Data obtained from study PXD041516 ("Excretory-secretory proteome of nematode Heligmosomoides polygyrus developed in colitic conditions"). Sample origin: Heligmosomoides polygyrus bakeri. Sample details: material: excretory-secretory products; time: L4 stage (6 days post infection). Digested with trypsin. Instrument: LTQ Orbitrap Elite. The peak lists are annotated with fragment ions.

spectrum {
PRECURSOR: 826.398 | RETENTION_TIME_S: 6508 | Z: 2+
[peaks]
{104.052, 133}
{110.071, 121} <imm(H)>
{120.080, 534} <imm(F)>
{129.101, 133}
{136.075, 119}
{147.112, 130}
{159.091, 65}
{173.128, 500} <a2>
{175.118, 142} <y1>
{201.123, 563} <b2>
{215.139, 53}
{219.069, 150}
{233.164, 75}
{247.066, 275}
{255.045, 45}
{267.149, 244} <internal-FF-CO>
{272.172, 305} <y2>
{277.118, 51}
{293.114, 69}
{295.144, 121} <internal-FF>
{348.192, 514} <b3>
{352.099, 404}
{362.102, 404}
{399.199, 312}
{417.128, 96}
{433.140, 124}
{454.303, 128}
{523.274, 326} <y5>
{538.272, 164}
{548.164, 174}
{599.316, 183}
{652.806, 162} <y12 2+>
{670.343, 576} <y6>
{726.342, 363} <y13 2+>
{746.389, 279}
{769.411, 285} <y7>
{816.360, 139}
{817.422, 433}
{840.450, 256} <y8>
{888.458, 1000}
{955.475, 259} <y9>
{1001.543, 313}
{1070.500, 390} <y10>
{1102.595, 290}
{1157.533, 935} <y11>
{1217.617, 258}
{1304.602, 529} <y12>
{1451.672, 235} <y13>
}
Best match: SIFFSDDAVFGGHPR
P(correct): 99%
Mods: none
Precursor neutral mass: 1650.781 Da